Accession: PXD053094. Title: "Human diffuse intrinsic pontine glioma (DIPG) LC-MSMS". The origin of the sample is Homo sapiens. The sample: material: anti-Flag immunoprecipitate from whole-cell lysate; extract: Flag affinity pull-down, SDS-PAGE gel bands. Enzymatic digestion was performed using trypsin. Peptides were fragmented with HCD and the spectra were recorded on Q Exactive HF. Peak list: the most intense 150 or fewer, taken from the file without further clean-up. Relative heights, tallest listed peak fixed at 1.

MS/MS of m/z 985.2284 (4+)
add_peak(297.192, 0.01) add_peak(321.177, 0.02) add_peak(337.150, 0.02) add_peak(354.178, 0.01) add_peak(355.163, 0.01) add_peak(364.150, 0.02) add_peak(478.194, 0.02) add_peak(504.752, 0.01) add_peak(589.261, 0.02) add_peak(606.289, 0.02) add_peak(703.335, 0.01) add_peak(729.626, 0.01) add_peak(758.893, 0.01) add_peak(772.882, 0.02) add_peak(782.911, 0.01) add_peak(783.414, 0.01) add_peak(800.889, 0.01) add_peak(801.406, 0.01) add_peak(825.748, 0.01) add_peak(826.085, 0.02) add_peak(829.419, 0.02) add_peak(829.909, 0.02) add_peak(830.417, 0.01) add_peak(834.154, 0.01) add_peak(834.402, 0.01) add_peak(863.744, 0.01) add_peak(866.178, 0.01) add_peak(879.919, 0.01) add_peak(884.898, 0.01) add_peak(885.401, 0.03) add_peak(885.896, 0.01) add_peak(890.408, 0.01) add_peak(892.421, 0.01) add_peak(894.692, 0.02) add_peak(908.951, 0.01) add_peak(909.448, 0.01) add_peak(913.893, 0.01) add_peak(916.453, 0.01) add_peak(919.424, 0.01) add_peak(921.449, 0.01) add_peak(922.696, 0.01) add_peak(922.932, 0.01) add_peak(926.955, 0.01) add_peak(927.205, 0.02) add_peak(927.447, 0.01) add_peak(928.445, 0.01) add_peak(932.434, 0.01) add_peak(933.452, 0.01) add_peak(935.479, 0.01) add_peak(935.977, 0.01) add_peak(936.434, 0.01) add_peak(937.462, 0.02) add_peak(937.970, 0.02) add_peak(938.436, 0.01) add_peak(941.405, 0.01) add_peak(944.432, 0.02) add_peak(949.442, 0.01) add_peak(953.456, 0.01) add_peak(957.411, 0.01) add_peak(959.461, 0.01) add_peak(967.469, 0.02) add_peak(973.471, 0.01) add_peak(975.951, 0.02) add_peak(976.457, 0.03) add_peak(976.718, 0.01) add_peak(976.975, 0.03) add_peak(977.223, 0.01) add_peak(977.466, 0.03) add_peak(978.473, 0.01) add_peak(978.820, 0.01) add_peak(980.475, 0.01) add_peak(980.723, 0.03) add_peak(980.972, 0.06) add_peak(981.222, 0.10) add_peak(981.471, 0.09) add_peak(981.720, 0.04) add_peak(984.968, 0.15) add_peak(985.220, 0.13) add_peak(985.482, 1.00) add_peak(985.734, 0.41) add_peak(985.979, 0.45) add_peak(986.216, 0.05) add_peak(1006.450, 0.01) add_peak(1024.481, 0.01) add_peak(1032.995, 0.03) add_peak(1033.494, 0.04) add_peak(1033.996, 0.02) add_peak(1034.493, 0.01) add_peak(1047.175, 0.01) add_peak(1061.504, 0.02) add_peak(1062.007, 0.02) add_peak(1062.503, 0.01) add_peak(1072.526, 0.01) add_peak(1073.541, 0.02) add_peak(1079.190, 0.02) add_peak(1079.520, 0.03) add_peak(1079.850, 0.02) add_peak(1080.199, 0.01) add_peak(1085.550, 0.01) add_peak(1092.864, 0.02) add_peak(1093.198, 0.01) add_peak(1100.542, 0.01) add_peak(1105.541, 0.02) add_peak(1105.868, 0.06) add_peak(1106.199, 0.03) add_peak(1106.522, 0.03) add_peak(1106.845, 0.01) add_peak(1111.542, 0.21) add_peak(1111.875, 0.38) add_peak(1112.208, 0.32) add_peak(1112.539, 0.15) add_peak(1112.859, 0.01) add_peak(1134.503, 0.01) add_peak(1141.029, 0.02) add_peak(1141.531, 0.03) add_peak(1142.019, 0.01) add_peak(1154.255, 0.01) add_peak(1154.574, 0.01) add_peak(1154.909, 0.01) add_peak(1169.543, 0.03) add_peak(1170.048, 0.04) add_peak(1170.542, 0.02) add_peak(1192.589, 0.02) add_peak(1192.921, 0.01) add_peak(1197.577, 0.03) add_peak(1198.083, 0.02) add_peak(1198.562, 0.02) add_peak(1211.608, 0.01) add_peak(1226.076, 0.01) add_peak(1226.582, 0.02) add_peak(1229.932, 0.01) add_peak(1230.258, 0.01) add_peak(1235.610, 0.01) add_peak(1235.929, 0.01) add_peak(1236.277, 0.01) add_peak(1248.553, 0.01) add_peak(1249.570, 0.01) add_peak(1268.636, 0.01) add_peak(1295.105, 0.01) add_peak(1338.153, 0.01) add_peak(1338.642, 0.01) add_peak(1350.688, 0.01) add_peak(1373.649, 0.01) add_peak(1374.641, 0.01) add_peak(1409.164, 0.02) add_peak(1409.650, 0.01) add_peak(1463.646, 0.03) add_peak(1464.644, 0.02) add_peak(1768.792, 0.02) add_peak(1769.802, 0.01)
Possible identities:
1. SFENKPPAHIAASH[+57.0215]LSEPAKPAHSQNQSNFSSYSSK | fair
Observed mass: 3936.884 Da
Peak labels: y(3)+ (321.18), y(8)+ (919.42), y(9)+ (1006.45), y(10)+ (1134.50), y(11)+ (1248.55), y(13)+ (1463.65), y(16)+ (1768.79), y(16)++ (884.90), y(19)++ (1033.00), y(21)++ (1141.03), y(22)++ (1197.58), y(24)+++ (892.42), y(25)++ (1373.65), y(26)++ (1409.16), y(30)+++ (1079.19), y(31)+++ (1111.54), y(32)+++ (1154.26), b(3)+ (364.15), b(4)+ (478.19), b(5)+ (606.29), b(6)+ (703.34), b(9)++ (504.75), b(13)+ (1350.69), b(14)++ (772.88), b(15)++ (829.42), b(17)++ (937.46), b(20)++ (1085.55), b(23)+++ (825.75), b(26)+++ (935.48), b(34)+++ (1235.61), y(18)-NH3++ (975.95), y(19)-NH3++ (1024.48), b(5)-NH3+ (589.26), b(17)-H2O++ (928.45), b(18)-H2O++ (976.98), precursor-H2O++++ (980.72), precursor-NH3++++ (980.97), int(PAK) (297.19), b(23)+++ iso1 (826.09), y(16)++ iso1 (885.40), y(16)++ iso2 (885.90), b(17)++ iso1 (937.97), y(18)-NH3++ iso1 (976.46), precursor-NH3++++ iso1 (981.22), precursor-NH3++++ iso2 (981.47), precursor-NH3++++ iso3 (981.72), y(19)++ iso1 (1033.49), y(19)++ iso2 (1034.00), y(19)++ iso3 (1034.49), y(30)+++ iso1 (1079.52), y(30)+++ iso2 (1079.85), y(31)+++ iso1 (1111.88), y(31)+++ iso2 (1112.21), y(31)+++ iso3 (1112.54), y(21)++ iso1 (1141.53), y(22)++ iso1 (1198.08), y(13)+ iso1 (1464.64), y(16)+ iso1 (1769.80)